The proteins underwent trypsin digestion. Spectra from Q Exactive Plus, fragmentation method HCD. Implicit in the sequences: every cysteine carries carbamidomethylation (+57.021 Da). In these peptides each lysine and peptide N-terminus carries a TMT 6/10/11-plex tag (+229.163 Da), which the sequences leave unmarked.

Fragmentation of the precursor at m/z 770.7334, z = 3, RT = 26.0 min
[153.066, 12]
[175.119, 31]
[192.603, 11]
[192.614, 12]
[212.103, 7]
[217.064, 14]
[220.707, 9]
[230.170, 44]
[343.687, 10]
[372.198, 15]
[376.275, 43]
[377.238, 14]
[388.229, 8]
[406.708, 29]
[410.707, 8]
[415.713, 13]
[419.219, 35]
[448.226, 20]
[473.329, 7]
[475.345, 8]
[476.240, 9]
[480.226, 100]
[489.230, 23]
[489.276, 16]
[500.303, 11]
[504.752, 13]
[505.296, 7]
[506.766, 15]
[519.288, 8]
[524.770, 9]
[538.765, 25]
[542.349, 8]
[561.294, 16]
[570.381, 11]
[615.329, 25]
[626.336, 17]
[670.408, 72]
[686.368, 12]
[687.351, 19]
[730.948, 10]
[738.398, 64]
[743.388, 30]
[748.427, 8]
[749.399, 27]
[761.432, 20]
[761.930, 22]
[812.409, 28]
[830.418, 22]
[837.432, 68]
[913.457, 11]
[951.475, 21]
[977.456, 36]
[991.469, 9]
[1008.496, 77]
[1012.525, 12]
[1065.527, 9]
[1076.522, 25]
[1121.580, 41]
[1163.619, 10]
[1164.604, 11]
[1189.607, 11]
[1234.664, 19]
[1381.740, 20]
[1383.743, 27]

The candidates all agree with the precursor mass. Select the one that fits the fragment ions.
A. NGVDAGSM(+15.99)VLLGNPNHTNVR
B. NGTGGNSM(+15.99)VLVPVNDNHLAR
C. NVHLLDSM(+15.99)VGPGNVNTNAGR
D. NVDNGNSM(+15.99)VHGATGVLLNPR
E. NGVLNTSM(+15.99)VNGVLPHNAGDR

Selected: A, NGVDAGSM(+15.99)VLLGNPNHTNVR. Looking at matched b and y ions, we get 21 for A, 1 for B, 1 for C, 1 for D and 2 for E.

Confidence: very high, 99%
Annotation: 175.12 y1, 388.23 y3, 489.28 y4, 626.34 y5, 837.43 y7, 419.22 y7++, 951.48 y8, 476.24 y8++, 1008.50 y9, 504.75 y9++, 1121.58 y10, 561.29 y10++, 1234.66 y11, 500.30 b3, 615.33 b4, 686.37 b5, 743.39 b6, 830.42 b7, 977.46 b8, 1076.52 b9, 1189.61 b10, 410.71 y7-NH3++, 991.47 y9-NH3, 812.41 b7-H2O, 913.46 b8-CH4SO, 1012.53 b9-CH4SO, 749.40 precursor-CH4SO+++, 212.10 internal-NP, 230.17 whole tag